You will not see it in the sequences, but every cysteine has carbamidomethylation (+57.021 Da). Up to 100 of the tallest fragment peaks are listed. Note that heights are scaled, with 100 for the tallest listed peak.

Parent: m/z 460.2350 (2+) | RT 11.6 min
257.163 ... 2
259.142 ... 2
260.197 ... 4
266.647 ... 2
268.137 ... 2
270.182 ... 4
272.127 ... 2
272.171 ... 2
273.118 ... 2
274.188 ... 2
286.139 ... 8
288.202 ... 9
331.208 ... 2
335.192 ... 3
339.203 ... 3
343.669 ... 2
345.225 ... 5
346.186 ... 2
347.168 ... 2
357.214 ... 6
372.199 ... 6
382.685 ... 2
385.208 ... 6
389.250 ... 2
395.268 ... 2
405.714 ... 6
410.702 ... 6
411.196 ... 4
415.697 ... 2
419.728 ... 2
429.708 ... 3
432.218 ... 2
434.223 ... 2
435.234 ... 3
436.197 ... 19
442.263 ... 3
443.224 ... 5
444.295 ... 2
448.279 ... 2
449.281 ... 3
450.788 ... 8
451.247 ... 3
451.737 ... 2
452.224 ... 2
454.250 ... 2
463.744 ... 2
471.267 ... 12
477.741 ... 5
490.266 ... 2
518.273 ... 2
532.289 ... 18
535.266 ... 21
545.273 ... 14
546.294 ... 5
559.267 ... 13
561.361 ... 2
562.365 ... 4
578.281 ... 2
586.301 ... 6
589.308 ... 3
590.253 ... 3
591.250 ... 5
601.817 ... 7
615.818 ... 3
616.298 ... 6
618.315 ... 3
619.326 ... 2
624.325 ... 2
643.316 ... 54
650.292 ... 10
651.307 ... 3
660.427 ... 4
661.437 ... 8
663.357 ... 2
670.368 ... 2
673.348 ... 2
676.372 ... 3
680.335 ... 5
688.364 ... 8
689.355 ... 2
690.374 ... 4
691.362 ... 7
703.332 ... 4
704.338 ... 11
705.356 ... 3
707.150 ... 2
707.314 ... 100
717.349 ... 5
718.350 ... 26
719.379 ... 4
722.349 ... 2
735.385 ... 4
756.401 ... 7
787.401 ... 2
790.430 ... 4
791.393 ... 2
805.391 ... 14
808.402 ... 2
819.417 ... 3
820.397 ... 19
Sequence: VLGDVGM(+15.99)GR
Confidence in the match: high
Molecular formula: C37H66N12O13S
Precursor mass error: -4.2 ppm
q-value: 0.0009
From protein: ABC transporter (BHS09_28925, A0AAE6G467)
Residues: 132-140
Peak assignments: 436.197 y4 | 535.266 y5 | 268.137 y5++ | 650.292 y6 | 707.314 y7 | 820.397 y8 | 410.702 y8++ | 270.182 b3 | 385.208 b4 | 372.199 y4-CH4SO | 471.267 y5-CH4SO | 643.316 y7-CH4SO | 756.401 y8-CH4SO | 286.139 int. LGD
Looks chimeric with: EKVILSTK (2+), giving 335.192 y3 | 357.214 b3 | 448.279 y4 | 561.361 y5 | 660.427 y6

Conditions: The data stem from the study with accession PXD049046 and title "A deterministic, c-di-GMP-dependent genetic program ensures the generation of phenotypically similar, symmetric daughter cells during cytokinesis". Organism: Myxococcus xanthus. Sample conditions: material: cells; treatment: biotin 100 µM and cephalexin 35 µg/ml; time: 4 h; medium: 1% CTT liquid medium; extract: streptavidin enrichment of biotinylated proteins, on-bead tryptic digest. enzyme=trypsin. Acquired on Orbitrap Exploris 480 with HCD.